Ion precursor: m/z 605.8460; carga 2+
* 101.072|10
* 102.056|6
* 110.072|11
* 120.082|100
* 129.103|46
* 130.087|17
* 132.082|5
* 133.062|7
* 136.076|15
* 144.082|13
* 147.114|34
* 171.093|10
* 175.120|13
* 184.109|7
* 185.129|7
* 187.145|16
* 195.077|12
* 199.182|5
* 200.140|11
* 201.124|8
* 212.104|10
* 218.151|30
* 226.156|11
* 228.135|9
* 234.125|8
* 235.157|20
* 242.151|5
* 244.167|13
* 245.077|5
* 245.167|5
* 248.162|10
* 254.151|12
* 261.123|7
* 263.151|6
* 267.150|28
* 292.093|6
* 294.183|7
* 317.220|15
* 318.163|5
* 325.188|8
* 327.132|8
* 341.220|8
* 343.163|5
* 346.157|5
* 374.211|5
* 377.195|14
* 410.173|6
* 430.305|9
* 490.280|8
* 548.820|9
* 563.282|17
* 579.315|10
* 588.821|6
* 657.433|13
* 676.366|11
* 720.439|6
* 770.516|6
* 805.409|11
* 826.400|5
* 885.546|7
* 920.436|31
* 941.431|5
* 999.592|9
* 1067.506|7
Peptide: NPNDINLLVAK
Probability: 99%
Theoretical neutral mass: 1209.6717 Da
Matched intensity: 33%
Cleavages seen: 9 of 10
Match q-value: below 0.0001
Protein's organism: Candida albicans
Precursor neutral mass: 1209.677 Da
Residues whose order the peaks leave open: N6-L7
Peaks accounted for: 129.103 = y1-H2O, 130.087 = y1-NH3, 147.114 = y1, 184.109 = a2, 195.077 = b2-NH3, 200.140 = y2-H2O, 201.124 = y2-NH3, 212.104 = b2, 218.151 = y2, 317.220 = y3, 327.132 = internal-PND, 341.220 = internal-INL, 343.163 = internal-NDI, 430.305 = y4, 548.820 = y10^2, 657.433 = y6, 770.516 = y7, 885.546 = y8, 999.592 = y9

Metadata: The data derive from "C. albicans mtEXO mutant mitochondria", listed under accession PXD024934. Biological source: Candida albicans. Sample conditions: material: isolated mitochondria; extract: FASP trypsin digest. Protein cleavage by trypsin. Precursors were fragmented using HCD; instrument: LTQ Orbitrap Elite.